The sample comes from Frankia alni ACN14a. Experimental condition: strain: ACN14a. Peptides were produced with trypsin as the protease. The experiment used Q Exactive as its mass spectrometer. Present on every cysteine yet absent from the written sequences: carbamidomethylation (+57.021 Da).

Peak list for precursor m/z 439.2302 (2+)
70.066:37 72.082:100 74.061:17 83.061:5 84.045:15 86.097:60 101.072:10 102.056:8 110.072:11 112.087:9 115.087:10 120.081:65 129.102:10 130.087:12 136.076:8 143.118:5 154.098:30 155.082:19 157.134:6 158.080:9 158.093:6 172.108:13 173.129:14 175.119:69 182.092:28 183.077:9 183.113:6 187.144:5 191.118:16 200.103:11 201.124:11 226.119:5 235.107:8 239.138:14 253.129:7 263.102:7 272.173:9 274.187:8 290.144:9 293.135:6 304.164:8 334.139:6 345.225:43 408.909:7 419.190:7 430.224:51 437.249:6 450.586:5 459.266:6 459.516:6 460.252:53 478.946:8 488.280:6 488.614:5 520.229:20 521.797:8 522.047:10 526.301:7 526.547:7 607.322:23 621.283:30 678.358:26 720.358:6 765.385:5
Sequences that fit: {"QAAFDAVR": 0.99}
Calculated monoisotopic mass: 876.4454 Da
Precursor mass error: +0.5 ppm
Matched intensity: 54%
Bond coverage: 6 of 7
Protein: ATP-dependent DNA helicase RecQ (FRAAL0737, Q0RSQ0)
Location: 220-227
Species: Frankia alni
Observed mass: 876.446 Da
Matched peaks:
mz,ion
72.082,imm V
84.045,imm Q-NH3
101.072,a1
112.087,imm R-NH3
120.081,imm F
158.093,y1-NH3
172.108,a2
175.119,y1
182.092,b2-H2O
183.077,b2-NH3
200.103,b2
235.107,int(FD-CO)
253.129,b3-H2O
263.102,int(FD)
274.187,y2
304.164,y5++
334.139,int(AFD)
345.225,y3
430.224,parent-H2O++
460.252,y4
607.322,y5
678.358,y6